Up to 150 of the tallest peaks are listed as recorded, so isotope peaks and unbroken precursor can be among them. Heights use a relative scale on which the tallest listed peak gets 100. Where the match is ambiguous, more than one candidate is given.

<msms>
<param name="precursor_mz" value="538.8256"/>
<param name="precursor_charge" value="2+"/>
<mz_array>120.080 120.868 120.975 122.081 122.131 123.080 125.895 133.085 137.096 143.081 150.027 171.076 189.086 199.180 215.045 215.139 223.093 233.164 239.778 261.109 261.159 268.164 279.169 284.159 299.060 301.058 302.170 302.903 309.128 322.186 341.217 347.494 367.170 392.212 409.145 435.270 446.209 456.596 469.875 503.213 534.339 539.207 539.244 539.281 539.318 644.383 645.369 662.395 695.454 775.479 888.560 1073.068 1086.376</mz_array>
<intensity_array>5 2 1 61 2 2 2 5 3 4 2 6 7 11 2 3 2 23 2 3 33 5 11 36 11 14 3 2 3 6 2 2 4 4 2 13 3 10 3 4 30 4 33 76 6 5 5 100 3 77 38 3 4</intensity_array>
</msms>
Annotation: 322.186 [y2 +FR] | 435.270 [y3 +L] | 534.339 [y4 +V] | 662.395 [y5 +Q] | 775.479 [y6 +I] | 888.560 [y7 +L] | 189.086 [b2 +ST] | 302.170 [b3 +L] | 645.369 [y5-NH3] | 171.076 [b2-H2O] | 284.159 [b3-H2O] | 215.139 [int. TL] | 233.164 [int. LF-CO] | 261.159 [int. LF] | 341.217 [int. IQV] | 120.080 [F immonium]
Call: STLIQVLFR (confidence 99%)
Calculated mass: 1075.6390 Da | Error: -2.2 ppm | Precursor neutral mass: 1075.637 Da

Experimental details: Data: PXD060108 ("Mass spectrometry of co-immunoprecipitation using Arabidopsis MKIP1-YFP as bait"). Species: Arabidopsis thaliana. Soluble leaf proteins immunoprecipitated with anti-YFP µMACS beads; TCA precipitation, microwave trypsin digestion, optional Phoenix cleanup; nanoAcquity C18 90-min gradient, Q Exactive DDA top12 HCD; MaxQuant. Sample details: strain: Col-0; extract: anti-YFP co-immunoprecipitate. Proteins were digested with trypsin. The mass spectrometer was Q Exactive. Where isotope peaks gave a fragment's charge, it was converted to its singly charged m/z.